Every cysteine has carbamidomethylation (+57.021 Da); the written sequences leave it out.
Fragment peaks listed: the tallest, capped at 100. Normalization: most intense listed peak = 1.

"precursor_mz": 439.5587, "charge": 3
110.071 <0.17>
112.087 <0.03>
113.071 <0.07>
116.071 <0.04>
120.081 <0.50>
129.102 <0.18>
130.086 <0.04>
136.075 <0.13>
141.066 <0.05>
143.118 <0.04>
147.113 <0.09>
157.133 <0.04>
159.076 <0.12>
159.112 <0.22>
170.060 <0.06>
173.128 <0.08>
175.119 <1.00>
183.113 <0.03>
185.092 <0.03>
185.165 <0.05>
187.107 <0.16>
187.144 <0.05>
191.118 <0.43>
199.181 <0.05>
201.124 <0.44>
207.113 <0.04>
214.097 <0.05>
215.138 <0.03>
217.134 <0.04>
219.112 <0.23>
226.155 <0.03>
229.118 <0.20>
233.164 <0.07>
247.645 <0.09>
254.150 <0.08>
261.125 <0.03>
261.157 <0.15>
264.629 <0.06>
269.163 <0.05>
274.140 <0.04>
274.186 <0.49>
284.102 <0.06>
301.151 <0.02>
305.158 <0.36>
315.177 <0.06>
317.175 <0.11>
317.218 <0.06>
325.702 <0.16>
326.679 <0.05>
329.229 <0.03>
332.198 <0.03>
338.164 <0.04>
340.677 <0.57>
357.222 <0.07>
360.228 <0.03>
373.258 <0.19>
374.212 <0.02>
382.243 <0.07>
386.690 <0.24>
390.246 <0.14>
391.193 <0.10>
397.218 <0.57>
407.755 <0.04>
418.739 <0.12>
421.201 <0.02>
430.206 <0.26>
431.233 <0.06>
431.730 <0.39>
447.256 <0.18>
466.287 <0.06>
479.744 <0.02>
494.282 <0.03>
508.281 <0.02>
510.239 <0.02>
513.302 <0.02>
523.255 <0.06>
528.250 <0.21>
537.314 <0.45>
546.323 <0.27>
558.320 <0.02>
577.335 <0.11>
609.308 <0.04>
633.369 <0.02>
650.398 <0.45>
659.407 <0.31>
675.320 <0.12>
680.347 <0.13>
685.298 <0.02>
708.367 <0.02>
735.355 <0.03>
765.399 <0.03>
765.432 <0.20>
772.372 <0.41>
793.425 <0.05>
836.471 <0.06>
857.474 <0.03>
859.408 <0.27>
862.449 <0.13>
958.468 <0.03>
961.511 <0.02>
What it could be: {"GTLSVSPFHTDR": "99%"}
Formula: C57H89N17O19 | Calculated mass: 1315.6521 Da | Mass error: +1.7 ppm | Cleavages seen: 9 of 11 | Source protein: 26S proteasome regulatory subunit RPN1 (SMACR_04798, A0A8S9A7L0) | Order not shown by the fragments: G1-T2, T10-D11
Ion assignments: 110.071 is Imm-H | 112.087 is Imm-R-NH3 | 120.081 is Imm-F | 141.066 is b2-H2O | 159.076 is b2 | 175.119 is y1 | 254.150 is b3-H2O | 264.629 is y4++ | 274.140 is internal-SVS | 338.164 is y5++ | 386.690 is y6++ | 391.193 is y3 | 421.201 is y7-H2O++ | 430.206 is y7++ | 479.744 is y8++ | 510.239 is y4-H2O | 523.255 is y9++ | 528.250 is y4 | 675.320 is y5 | 772.372 is y6 | 859.408 is y7 | 958.468 is y8
Another precursor seems to contribute: AFLVSNVK/2 at m/z 439.26, with 147.113 is y1 | 219.112 is b2 | 332.198 is b3 | 447.256 is y4 | 546.323 is y5 | 659.407 is y6

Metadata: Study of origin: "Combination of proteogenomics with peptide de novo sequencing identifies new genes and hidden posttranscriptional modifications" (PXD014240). The analysed material came from Sordaria macrospora. Sample details: strain: R19027 (wild type); genotype: wild type; genome: PRJNA391581; material: mycelium; time: 7 days; medium: BMM liquid medium; method: trypsin digestion, pH 8. The proteins underwent trypsin digestion.